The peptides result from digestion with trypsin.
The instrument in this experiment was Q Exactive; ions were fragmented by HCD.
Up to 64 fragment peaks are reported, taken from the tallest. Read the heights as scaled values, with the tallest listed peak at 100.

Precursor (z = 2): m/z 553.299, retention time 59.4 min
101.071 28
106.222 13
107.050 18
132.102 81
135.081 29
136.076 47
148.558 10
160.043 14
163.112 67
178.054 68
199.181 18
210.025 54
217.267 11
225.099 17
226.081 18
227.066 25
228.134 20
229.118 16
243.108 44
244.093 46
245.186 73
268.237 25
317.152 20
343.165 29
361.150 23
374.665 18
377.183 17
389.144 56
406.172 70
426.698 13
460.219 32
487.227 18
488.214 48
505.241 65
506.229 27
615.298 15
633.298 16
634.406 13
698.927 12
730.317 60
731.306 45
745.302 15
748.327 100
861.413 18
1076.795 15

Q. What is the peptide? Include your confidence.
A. QNYVQDLLI (0.99)

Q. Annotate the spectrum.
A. {"a(1)": 101.071, "y(1)": 132.102, "Imm-Y": 136.076, "b(2)-H2O": 225.099, "b(2)-NH3": 226.081, "int. VQ": 228.134, "int. DL": 229.118, "b(2)": 243.108, "int. QD": 244.093, "y(2)": 245.186, "int. VQD": 343.165, "int. NYV": 377.183, "b(3)-NH3": 389.144, "b(3)": 406.172, "b(4)-H2O": 487.227, "b(4)-NH3": 488.214, "b(4)": 505.241, "int. YVQD": 506.229, "b(5)": 633.298, "b(6)-H2O": 730.317, "b(6)-NH3": 731.306, "b(6)": 748.327, "b(7)": 861.413}

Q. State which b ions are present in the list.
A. b2, b3, b4, b5, b6 and b7.